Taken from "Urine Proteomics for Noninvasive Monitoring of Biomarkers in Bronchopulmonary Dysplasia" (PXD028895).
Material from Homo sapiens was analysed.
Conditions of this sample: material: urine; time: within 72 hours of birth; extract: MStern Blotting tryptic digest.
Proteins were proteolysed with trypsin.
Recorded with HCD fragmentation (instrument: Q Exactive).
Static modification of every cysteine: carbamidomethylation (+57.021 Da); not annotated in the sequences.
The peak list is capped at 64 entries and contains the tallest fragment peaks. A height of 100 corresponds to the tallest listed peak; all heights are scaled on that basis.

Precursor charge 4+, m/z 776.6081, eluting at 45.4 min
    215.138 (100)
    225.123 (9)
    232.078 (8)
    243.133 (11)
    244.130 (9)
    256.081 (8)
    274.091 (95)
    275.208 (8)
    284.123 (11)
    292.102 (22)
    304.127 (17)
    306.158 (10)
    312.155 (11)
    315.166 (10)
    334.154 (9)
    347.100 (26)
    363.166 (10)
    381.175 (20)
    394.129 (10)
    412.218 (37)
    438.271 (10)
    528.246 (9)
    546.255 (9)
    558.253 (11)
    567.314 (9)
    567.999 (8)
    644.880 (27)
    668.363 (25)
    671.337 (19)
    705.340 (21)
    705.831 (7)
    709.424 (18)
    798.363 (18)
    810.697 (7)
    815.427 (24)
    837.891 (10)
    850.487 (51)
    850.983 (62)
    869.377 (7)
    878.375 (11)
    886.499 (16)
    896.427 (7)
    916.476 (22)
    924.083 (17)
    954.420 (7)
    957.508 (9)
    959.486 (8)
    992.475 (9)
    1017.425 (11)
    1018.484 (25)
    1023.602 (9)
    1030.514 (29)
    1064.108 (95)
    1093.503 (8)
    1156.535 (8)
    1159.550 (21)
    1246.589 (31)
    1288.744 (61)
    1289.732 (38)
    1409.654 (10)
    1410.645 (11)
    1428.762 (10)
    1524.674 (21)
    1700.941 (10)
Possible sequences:
- ELSSFIDKGQ(+0.98)ELCADYSENTFTEYKK (confidence 0.65)
- ELSSFIDKGQELCADYSENTFTEYKK picked at isotope +1 (confidence 0.30)
Neutral mass: 3102.403 Da
Interpreted peaks, taking the likeliest candidate: 275.208 (y2); 438.271 (y3); 567.314 (y4); 668.363 (y5); 815.427 (y6); 916.476 (y7); 306.158 (y7³⁺); 1030.514 (y8); 1159.550 (y9); 1246.589 (y10); 1409.654 (y11); 705.340 (y11²⁺); 1524.674 (y12); 798.363 (y13²⁺); 878.375 (y14²⁺); 1156.535 (y19²⁺); 896.427 (y22³⁺); 954.420 (y24³⁺); 243.133 (b2); 869.377 (y14-H2O²⁺); 225.123 (b2-H2O); 312.155 (b3-H2O); 546.255 (b5-H2O); 959.486 (b9-H2O); 215.138 (a2); 315.166 (int. KGQ(+0.98)); 347.100 (int. CAD); 363.166 (int. NTF)